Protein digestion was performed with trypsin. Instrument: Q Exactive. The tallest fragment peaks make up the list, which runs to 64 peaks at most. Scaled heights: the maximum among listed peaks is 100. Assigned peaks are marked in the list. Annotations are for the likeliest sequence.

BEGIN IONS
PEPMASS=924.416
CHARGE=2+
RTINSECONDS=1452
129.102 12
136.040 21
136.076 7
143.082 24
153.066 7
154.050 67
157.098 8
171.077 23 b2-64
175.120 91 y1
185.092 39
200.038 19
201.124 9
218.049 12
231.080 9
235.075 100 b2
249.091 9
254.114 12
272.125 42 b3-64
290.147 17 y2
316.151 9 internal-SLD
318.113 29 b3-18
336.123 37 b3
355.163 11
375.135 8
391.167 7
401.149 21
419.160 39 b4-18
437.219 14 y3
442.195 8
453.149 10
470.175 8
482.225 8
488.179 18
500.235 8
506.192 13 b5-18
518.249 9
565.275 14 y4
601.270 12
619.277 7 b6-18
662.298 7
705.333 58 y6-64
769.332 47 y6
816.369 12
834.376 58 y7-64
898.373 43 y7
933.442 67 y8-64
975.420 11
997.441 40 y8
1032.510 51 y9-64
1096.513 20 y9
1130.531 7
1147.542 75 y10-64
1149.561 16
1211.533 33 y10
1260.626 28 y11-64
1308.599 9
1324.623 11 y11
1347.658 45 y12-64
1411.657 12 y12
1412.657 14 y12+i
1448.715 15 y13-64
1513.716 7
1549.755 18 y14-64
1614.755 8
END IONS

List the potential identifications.
SM[Oxidation]TTSLDVVEGM[Oxidation]QFDR 99%

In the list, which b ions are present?
b2 and b3.

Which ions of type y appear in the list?
y1, y2, y3, y4, y6, y7, y8, y9, y10, y11 and y12.

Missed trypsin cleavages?
It has none.

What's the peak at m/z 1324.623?
m/z 1324.623 is labelled y11, which refers to the last 11 residues (LDVVEGMQFDR), charge 1+.